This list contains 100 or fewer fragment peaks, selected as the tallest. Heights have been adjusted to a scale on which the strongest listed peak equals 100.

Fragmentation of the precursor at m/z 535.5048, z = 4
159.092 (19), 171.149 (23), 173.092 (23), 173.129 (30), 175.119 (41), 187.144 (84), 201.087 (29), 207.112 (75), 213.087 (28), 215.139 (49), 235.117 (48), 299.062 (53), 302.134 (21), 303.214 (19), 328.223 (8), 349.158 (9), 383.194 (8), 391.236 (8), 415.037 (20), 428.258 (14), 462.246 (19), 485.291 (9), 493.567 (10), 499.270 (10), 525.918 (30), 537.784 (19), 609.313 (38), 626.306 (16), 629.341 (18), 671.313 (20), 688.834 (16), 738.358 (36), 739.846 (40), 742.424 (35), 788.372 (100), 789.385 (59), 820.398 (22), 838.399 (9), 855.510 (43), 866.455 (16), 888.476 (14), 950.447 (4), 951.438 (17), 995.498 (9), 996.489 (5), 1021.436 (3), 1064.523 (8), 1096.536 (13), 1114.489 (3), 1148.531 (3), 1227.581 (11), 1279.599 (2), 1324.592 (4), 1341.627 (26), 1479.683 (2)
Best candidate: YAETVPHNMTEKEFWTR
Confidence in the match: 0.99
Calculated monoisotopic mass: 2137.9891 Da | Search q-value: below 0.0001 | Source protein: General transcription factor IIH subunit 1 (Gtf2h1, Q9DBA9) | Protein positions: 206-222 | Taxon: Mus musculus | Residues the ladder does not order: Y1-V5, W15-T16
Peak labels: 788.37 = y12++, 207.11 = a2+, 175.12 = y1+, 739.85 = y11++, 609.31 = y4+, 738.36 = y5+, 525.92 = y12+++, 1341.63 = y10+, 302.13 = AET internal, 671.31 = y10++, 159.09 = imm(W), 462.25 = y3+, 866.46 = y6+, 1096.54 = y8+, 1227.58 = y9+, 493.57 = y11+++, 995.50 = y7+, 1324.59 = y10-NH3+

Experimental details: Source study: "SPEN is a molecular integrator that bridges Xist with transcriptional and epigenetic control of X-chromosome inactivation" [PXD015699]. The origin of the sample is Mus musculus. The sample: material: nuclear extract; extract: GFP-trap immunoprecipitate. Proteins were subjected to digestion with trypsin. Instrument: Q Exactive HF-X (fragmentation by HCD).